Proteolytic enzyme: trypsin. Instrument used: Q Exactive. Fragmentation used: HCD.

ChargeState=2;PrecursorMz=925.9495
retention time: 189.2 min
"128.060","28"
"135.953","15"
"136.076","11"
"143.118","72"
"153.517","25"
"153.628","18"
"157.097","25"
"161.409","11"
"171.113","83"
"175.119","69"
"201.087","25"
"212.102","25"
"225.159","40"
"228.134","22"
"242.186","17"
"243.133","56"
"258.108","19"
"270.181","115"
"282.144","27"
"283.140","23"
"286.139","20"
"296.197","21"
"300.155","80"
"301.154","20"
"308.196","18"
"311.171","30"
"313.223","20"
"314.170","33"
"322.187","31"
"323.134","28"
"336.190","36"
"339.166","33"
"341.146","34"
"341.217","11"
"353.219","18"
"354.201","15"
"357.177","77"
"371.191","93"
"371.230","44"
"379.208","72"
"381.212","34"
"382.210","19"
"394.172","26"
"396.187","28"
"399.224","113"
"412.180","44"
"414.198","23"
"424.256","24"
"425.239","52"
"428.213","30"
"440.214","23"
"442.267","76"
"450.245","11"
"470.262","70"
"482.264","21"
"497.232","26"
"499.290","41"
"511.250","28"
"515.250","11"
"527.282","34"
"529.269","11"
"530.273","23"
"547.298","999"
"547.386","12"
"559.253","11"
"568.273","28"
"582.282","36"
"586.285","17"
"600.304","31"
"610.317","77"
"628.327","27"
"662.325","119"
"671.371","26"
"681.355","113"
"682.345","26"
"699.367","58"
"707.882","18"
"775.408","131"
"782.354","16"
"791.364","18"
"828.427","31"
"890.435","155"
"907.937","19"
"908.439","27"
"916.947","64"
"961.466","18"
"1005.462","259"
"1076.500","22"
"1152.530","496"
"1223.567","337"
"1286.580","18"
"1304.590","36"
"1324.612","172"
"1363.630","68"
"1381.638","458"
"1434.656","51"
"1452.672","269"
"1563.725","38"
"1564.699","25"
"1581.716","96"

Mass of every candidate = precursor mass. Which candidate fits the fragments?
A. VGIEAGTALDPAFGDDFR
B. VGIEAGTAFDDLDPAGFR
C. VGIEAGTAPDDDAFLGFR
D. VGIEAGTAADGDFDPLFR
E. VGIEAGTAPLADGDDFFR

B - VGIEAGTAFDDLDPAGFR.

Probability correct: 0.99
Fragment ions: int(GI-CO) at 143.118; b2 at 157.097; int(GI) at 171.113; y1 at 175.119; int(EA) at 201.087; a3 at 242.186; int(IE) at 243.133; int(EAG) at 258.108; b3 at 270.181; int(GIE-H2O) at 282.144; int(GIE) at 300.155; int(IEA) at 314.170; y2 at 322.187; int(DPAG) at 341.146; int(GIEA) at 371.191; a4 at 371.230; y3 at 379.208; b4-H2O at 381.212; b4 at 399.224; a5 at 442.267; y4 at 450.245; b5 at 470.262; a6 at 499.290; b6 at 527.282; y5-NH3 at 530.273; y5 at 547.298; b7-H2O at 610.317; b7 at 628.327; y6 at 662.325; a8 at 671.371; b8-H2O at 681.355; b8 at 699.367; y7 at 775.408; y15-H2O++ at 782.354; y15++ at 791.364; b9-H2O at 828.427; y8 at 890.435; parent-H2O++ at 916.947; b10 at 961.466; y9 at 1005.462; y10 at 1152.530; y11 at 1223.567; b13-H2O at 1286.580; b13 at 1304.590; y12 at 1324.612; y13-H2O at 1363.630; y13 at 1381.638; y14-H2O at 1434.656; y14 at 1452.672; y15-NH3 at 1564.699; y15 at 1581.716